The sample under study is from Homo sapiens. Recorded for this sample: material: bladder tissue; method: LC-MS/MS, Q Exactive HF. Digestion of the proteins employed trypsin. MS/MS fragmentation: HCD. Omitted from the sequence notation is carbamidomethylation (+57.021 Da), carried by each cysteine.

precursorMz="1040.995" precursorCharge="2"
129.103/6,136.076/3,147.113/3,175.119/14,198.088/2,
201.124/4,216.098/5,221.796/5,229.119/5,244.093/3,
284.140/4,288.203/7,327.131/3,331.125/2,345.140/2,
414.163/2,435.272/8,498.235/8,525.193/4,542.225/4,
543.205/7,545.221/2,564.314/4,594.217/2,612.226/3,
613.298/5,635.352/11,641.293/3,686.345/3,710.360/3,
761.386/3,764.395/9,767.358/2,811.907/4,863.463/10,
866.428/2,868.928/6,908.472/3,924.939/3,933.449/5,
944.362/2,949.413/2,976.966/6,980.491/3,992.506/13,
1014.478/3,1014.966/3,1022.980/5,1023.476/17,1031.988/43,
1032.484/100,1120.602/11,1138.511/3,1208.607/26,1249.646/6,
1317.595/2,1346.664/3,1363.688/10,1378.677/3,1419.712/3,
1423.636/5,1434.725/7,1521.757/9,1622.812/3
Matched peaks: 175.119 = y1 +R, 288.203 = y2 +L, 435.272 = y3 +F, 564.314 = y4 +E, 635.352 = y5 +A, 764.395 = y6 +E, 863.463 = y7 +V, 992.506 = y8 +E, 1120.602 = y9 +K, 1249.646 = y10 +E, 1363.688 = y11 +N, 1434.725 = y12 +A, 1521.757 = y13 +S, 761.386 = y13(2+), 1622.812 = y14 +T, 811.907 = y14(2+), 868.928 = y15(2+) +N, 933.449 = y16(2+) +E, 976.966 = y17(2+) +S, 216.098 = b2 +QS, 345.140 = b3 +E, 1317.595 = b12, 1346.664 = y11-NH3, 924.939 = y16-NH3(2+), 198.088 = b2-H2O, 327.131 = b3-H2O, 542.225 = b5-H2O, 543.205 = b5-NH3, 944.362 = b9-NH3, 1031.988 = precursor-H2O(2+), 1032.484 = precursor-NH3(2+), 201.124 = EV-CO internal, 229.119 = EV internal, 244.093 = EN internal, 331.125 = SEN internal
Call: QSENTSANEKEVEAEFLR 0.99
Molecular formula: C86H137N25O35; Theoretical neutral mass: 2079.9709 Da; Explained intensity: 71%; Bond coverage: 17 of 17; Source protein: Inositol 1,4,5-triphosphate receptor associated 2 (IRAG2, Q12912); Residues: 199-216; Stretches of unproven order: none